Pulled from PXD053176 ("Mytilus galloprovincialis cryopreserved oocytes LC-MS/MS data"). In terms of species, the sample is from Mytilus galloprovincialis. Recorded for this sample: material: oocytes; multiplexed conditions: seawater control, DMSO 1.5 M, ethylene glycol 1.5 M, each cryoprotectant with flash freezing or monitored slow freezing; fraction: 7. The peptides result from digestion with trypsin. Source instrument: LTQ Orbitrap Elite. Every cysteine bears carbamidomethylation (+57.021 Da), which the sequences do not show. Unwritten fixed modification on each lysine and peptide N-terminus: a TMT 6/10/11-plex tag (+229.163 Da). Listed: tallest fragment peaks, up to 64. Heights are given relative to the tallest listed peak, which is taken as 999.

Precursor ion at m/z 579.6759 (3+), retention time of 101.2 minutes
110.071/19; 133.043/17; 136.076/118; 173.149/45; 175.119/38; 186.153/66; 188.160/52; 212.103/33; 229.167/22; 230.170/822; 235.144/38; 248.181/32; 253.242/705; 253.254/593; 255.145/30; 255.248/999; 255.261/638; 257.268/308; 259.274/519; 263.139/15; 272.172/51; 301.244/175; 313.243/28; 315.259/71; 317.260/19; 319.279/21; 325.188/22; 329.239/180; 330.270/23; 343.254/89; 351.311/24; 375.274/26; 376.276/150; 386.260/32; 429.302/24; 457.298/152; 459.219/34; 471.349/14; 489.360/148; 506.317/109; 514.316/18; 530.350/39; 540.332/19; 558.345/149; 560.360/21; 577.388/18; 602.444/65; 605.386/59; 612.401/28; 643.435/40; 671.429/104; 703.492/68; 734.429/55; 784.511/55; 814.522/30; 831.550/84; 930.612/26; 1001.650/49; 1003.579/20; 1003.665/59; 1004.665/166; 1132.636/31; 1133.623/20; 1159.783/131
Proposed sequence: LYVECTLKPR
Conf.: 90%
Molecular formula: C73[13C]8H135N17[15N]2O20S
Precursor error: -0.1 ppm
Cleavages seen: 6 of 9
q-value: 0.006
Source protein: Large ribosomal subunit protein bL36m (MGAL_10B062819, A0A8B6HPP9)
Precursor neutral mass: 1736.006 Da
Residues whose order the peaks leave open: C5-K8
Fragment assignments: {"230.170": "cleaved tag", "136.076": "imm Y", "506.317": "b2", "343.254": "b1", "315.259": "a1", "605.386": "b3", "734.429": "b4", "272.172": "y2", "175.119": "y1", "1132.636": "y7", "255.145": "y2-NH3", "612.401": "y3-NH3", "577.388": "a3", "133.043": "imm C(cam)"}